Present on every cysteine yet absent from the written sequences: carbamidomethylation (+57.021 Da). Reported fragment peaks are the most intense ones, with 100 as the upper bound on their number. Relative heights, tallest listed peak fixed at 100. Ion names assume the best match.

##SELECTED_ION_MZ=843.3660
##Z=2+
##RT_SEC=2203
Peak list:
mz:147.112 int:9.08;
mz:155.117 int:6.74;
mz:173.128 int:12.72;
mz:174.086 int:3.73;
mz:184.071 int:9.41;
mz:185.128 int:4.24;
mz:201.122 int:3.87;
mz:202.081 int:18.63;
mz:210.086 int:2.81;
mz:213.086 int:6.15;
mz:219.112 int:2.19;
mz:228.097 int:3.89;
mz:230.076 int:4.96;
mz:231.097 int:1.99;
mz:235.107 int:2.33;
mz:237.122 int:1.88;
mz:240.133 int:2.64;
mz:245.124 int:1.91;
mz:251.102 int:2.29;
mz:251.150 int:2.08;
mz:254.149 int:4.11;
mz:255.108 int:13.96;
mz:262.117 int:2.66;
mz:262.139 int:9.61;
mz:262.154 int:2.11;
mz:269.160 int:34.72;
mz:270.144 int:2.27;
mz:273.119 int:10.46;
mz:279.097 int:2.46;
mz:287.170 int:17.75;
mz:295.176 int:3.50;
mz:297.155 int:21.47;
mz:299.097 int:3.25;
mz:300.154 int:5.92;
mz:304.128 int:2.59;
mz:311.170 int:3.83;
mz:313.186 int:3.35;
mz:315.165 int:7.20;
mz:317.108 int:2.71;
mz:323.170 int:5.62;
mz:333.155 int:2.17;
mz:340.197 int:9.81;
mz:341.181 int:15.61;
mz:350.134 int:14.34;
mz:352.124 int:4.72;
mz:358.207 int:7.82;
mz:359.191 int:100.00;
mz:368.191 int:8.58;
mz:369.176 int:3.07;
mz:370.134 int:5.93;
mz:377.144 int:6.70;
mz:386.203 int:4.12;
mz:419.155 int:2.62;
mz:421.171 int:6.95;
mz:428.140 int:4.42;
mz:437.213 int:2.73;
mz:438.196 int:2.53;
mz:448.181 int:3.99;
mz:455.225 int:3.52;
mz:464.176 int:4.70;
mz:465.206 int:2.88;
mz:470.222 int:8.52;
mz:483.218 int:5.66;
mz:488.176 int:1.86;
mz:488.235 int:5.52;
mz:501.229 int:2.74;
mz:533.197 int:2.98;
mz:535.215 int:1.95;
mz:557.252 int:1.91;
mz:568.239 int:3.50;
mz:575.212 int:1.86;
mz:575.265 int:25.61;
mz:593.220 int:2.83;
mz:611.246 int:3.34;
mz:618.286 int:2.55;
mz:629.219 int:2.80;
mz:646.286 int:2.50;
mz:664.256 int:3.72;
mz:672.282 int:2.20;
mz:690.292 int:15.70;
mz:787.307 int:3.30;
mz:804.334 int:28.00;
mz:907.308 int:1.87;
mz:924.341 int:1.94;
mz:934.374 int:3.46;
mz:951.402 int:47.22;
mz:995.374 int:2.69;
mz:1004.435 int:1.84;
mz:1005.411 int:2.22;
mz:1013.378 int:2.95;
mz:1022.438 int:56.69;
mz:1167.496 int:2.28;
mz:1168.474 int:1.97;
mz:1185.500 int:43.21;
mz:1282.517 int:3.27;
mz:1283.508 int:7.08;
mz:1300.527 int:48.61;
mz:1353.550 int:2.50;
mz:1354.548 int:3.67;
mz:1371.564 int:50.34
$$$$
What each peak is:
147.112: y1
173.128: internal SI-CO
174.086: a3
184.071: b3-H2O
185.128: internal IA
201.122: internal SI
202.081: b3
213.086: internal PD
219.112: internal AF
230.076: internal ND
235.107: internal YA
251.102: internal DY-CO
262.117: internal FN
262.139: y2
279.097: internal DY
287.170: a4
297.155: b4-H2O
299.097: internal NDS-H2O
300.154: internal IAD
315.165: b4
317.108: internal NDS
333.155: internal AFN
341.181: y3-H2O
350.134: internal ADY
358.207: a5
359.191: y3
368.191: b5-H2O
377.144: internal FND
386.203: b5
421.171: internal ADYA
448.181: internal AFND
464.176: internal FNDS
470.222: y4-H2O
483.218: b6-H2O
488.235: y4
501.229: b6
557.252: y5-H2O
575.265: y5
646.286: b7-H2O
672.282: y6-H2O
690.292: y6
787.307: y7-NH3
804.334: y7
934.374: y8-NH3
951.402: y8
1004.435: y9-H2O
1005.411: y9-NH3
1022.438: y9
1167.496: y10-H2O
1168.474: y10-NH3
1185.500: y10
1282.517: y11-H2O
1283.508: y11-NH3
1300.527: y11
1353.550: y12-H2O
1354.548: y12-NH3
1371.564: y12
Rank 1: GGSIADYAFNDSEPDK, 99%
Chemical formula: C72H104N18O29 | Monoisotopic mass: 1684.7217 Da | Bond coverage: 13 of 15 | Protein: GldK (gldK, A5FIS8) | Protein positions: 122-137 | Taxon: Flavobacterium johnsoniae | Neutral mass: 1684.717 Da

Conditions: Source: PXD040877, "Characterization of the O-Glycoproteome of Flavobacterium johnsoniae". Taxonomy: Flavobacterium johnsoniae UW101. Sample details: strain: UW101; extract: SDS-PAGE gel bands, trypsin digest. For digestion, trypsin was used. The data come from Orbitrap Fusion Lumos.